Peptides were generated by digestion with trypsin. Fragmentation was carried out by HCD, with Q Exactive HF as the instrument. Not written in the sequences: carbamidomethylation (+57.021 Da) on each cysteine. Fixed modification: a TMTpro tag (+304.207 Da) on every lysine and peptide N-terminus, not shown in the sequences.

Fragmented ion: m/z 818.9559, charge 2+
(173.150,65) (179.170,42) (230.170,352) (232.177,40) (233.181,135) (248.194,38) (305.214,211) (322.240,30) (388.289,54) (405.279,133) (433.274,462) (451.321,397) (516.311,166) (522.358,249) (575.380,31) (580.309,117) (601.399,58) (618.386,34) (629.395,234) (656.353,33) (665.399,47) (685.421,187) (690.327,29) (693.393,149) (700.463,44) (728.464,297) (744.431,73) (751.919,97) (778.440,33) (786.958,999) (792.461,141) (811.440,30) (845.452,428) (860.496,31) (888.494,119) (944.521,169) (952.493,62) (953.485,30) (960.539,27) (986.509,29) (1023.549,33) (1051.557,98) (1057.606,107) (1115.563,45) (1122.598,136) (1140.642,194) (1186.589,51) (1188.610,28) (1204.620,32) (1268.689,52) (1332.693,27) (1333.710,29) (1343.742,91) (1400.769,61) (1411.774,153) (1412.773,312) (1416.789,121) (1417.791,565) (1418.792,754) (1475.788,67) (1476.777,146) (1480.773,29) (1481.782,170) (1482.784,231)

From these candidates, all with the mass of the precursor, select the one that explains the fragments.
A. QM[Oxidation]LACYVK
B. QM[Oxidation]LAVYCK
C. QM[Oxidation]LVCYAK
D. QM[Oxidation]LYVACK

QM[Oxidation]LVCYAK, option C. The b and y ions that match come to 8 for A, 8 for B, 13 for C and 8 for D.

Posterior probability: 0.99
Interpreted peaks: 305.214 = whole tag, 405.279 = a1+, 433.274 = b1+, 451.321 = y1+, 516.311 = b2-CH4SO+, 522.358 = y2+, 580.309 = b2+, 629.395 = b3-CH4SO+, 665.399 = a3+, 685.421 = y3+, 693.393 = b3+, 728.464 = b4-CH4SO+, 786.958 = precursor-CH4SO++, 792.461 = b4+, 845.452 = y4+, 888.494 = b5-CH4SO+, 944.521 = y5+, 952.493 = b5+, 1051.557 = b6-CH4SO+, 1057.606 = y6+, 1115.563 = b6+, 1122.598 = b7-CH4SO+, 1140.642 = y7-CH4SO+, 1186.589 = b7+